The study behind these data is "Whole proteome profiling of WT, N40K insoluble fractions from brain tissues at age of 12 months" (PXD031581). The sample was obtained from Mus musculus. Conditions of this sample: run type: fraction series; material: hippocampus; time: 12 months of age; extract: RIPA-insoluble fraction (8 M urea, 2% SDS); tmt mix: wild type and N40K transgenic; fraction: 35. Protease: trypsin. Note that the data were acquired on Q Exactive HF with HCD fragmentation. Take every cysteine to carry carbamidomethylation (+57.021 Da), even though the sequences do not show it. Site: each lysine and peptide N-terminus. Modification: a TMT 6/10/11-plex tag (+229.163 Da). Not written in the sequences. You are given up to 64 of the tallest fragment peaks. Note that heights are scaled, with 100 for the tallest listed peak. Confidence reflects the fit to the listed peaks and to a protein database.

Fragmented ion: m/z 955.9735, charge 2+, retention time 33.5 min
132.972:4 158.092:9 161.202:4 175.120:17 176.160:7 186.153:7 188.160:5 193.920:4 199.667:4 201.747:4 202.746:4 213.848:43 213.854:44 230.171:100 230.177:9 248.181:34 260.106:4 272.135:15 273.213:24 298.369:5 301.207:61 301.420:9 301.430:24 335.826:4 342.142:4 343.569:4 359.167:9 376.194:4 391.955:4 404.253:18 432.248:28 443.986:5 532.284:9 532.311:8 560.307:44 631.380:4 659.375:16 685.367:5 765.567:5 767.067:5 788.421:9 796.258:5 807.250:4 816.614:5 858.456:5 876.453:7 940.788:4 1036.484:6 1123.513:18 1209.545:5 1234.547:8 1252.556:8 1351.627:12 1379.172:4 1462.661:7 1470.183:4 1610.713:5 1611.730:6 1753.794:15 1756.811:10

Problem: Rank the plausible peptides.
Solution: AMQVESCSSAVGVSNR
Estimated confidence: 0.99

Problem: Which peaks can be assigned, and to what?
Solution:
m/z 158.092: y1-NH3
m/z 175.120: y1
m/z 230.171: tag ion
m/z 260.106: int. MQ
m/z 272.135: y2-NH3
m/z 273.213: a1
m/z 301.207: b1
m/z 359.167: y3-NH3
m/z 376.194: y3
m/z 404.253: a2
m/z 432.248: b2
m/z 532.284: y5
m/z 532.311: a3
m/z 560.307: b3
m/z 631.380: a4
m/z 659.375: b4
m/z 685.367: y7-NH3
m/z 788.421: b5
m/z 876.453: y9
m/z 1036.484: y10
m/z 1123.513: y11
m/z 1209.545: b9
m/z 1234.547: y12-H2O
m/z 1252.556: y12
m/z 1351.627: y13
m/z 1462.661: y14-NH3
m/z 1610.713: y15
m/z 1611.730: y15 M+1

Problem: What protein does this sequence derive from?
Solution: Nuclear factor of activated T-cells 5 (Nfat5, Q9WV30), residues 102 to 117.